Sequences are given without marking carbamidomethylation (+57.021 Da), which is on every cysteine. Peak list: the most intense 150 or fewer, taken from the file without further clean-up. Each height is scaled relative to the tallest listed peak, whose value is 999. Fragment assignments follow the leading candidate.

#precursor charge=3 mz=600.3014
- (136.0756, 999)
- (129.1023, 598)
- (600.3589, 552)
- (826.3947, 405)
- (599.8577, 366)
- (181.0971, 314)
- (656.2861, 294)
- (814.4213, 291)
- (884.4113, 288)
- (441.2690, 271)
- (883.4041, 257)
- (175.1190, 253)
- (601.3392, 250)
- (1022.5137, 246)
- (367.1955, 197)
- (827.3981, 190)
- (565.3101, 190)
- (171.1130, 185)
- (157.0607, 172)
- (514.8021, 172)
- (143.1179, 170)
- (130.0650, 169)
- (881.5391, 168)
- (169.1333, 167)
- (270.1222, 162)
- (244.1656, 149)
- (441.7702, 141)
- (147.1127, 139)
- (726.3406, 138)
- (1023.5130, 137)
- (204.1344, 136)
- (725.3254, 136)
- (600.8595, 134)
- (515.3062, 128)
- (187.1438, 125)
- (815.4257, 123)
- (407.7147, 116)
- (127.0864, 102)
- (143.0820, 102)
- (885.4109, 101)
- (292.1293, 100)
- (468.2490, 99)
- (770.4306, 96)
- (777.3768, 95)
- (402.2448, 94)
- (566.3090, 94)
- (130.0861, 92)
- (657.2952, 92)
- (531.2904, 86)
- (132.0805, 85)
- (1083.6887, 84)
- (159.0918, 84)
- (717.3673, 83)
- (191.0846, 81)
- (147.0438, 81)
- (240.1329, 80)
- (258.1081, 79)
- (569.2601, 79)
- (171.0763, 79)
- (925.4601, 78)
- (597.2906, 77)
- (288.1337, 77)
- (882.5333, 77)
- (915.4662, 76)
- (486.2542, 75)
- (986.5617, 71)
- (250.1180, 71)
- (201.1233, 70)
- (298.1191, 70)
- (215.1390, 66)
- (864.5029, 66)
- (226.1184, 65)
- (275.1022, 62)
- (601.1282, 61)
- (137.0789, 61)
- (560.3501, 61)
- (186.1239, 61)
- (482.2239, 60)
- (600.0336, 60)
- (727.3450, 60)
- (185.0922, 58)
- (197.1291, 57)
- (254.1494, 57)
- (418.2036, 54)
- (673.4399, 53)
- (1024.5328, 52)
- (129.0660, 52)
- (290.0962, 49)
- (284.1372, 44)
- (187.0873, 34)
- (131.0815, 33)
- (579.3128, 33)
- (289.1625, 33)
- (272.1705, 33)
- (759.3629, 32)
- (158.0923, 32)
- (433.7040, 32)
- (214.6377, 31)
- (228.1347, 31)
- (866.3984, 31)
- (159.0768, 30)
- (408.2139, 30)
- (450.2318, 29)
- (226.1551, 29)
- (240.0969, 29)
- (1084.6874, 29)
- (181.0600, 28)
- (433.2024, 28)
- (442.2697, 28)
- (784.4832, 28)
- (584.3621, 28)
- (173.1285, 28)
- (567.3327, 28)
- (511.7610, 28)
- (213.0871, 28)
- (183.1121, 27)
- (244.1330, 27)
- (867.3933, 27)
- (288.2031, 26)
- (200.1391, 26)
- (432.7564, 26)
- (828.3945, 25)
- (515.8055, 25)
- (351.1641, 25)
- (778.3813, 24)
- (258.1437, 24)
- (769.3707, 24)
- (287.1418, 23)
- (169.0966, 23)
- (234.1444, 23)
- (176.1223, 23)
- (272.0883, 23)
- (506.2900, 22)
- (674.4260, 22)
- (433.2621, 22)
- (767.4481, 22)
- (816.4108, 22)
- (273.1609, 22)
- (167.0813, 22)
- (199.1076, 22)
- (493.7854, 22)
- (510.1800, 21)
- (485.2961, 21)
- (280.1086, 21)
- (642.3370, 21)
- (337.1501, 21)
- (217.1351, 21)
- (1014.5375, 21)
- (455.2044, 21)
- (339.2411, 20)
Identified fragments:
m/z 147.1127: y1
m/z 204.1344: y2
m/z 367.1955: y3
m/z 482.2239: y4
m/z 569.2601: y5
m/z 656.2861: y6
m/z 769.3707: y7
m/z 826.3947: y8
m/z 925.4601: y9
m/z 1022.5137: y10
m/z 511.7610: y10++
m/z 292.1293: b2
m/z 777.3768: b6
m/z 129.1023: y1-H2O
m/z 130.0861: y1-NH3
m/z 186.1239: y2-H2O
m/z 275.1022: b2-NH3
m/z 759.3629: b6-H2O
m/z 240.1329: internal GIS-H2O
m/z 254.1494: internal PVG
m/z 258.1437: internal GIS
m/z 272.0883: internal SSD-H2O
m/z 290.0962: internal SSD
m/z 339.2411: internal KLP
m/z 486.2542: internal EDKL
m/z 136.0756: Y immonium
m/z 137.0789: Y immonium 13C
m/z 657.2952: y6 13C
m/z 778.3813: b6 13C
m/z 827.3981: y8 13C
m/z 828.3945: y8 13C2
m/z 1023.5130: y10 13C
Assignment: YQEDKLPVGISSDYGK (99%)
Theoretical neutral mass: 1797.8785 Da
Bonds covered: 11 of 15
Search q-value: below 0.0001
From protein: Malectin domain-containing protein (DPMN_010685, A0A9D4N2H7)
Residues whose order the peaks leave open: Y1-Q2, E3-L6

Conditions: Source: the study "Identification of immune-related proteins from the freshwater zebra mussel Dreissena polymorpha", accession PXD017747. The sample material stems from Dreissena polymorpha. The digestion used trypsin. Acquisition was done on Q Exactive HF.